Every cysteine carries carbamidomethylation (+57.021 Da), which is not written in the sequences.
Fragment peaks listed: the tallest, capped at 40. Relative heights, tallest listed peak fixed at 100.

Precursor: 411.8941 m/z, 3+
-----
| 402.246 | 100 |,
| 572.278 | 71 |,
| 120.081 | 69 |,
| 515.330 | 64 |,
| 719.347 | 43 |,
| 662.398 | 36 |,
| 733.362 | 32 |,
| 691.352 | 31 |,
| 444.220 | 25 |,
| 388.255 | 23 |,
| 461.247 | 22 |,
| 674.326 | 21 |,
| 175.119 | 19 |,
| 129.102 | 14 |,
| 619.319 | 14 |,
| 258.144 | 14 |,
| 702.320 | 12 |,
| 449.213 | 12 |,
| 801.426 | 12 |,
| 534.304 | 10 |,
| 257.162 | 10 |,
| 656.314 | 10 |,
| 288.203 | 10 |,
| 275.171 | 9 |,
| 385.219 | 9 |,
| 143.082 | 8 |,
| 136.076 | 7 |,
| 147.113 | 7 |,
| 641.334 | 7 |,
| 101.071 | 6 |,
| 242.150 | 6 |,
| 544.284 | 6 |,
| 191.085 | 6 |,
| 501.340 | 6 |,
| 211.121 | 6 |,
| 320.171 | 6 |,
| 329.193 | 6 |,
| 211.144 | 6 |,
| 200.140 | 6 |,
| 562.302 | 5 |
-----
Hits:
#1 ARSEQFINLR: secure, 99%
Formula: C53H88N18O16 | Mass error: -1.7 ppm | Share of listed intensity explained: 65% | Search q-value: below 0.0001 | Organism: Homo sapiens | Measured neutral mass: 1232.660 Da
Ions assigned: immonium Q 101.07, immonium F 120.08, y1 175.12, b2-NH3 211.12, y2 288.20, y3-NH3 385.22, y3 402.25, b4 444.22, y4 515.33, a5 544.28, b5 572.28, y5 662.40, a6 691.35, b6-NH3 702.32, b6 719.35

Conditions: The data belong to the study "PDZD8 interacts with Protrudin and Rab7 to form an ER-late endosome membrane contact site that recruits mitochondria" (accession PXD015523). Species: Homo sapiens. The sample: strain: HCT116; material: cells; treatment: DSP crosslinking; extract: immunoprecipitation, on-bead tryptic digest. Proteins were cut into peptides with trypsin. Spectra from Q Exactive Plus. Peaks come from MaxQuant's processed lists, in which most multiply charged fragments are given as 1+.